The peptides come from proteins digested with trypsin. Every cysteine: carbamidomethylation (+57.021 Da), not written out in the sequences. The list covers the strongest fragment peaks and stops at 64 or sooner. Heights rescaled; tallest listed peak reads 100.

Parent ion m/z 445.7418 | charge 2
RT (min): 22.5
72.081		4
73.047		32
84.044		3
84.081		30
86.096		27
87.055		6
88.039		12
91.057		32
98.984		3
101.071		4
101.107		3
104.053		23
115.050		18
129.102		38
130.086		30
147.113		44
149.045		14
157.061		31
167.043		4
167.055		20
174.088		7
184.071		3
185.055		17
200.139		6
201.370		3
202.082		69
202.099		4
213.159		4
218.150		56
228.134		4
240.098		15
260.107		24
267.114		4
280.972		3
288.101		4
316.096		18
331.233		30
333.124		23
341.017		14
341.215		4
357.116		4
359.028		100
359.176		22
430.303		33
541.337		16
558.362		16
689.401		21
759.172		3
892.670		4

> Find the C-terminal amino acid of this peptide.
K, lysine.

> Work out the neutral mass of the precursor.
889.469 Da, from (m/z − 1.00728) × 2.

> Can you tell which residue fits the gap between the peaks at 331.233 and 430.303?
Between the peaks lies a gap of 99.070, matching valine (V), for which the residue mass is 99.068.

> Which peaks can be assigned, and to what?
imm(V) = 72.081; imm(Q-17) = 84.044; imm(K-17) = 84.081; imm(L/I) = 86.096; imm(N) = 87.055; imm(Q) = 101.071; imm(K) = 101.107; imm(M) = 104.053; y1-18 = 129.102; y1-17 = 130.086; y1 = 147.113; a2 = 174.088; b2-18 = 184.071; b2-17 = 185.055; y2-18 = 200.139; b2 = 202.082; int. VL = 213.159; y2 = 218.150; int. QV = 228.134; int. MQ = 260.107; b3-17 = 316.096; y3 = 331.233; b3 = 333.124; int. MQV = 359.176; y4 = 430.303; y5-17 = 541.337; y5 = 558.362; y6 = 689.401

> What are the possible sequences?
SNMQVLAK (99%)

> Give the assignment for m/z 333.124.
m/z 333.124 is due to b3, that is, the first 3 residues (SNM), charge 1+.

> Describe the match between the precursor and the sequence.
Since the calculated m/z is 445.7418, the error works out to -0.1 ppm.

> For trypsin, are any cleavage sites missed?
It has none.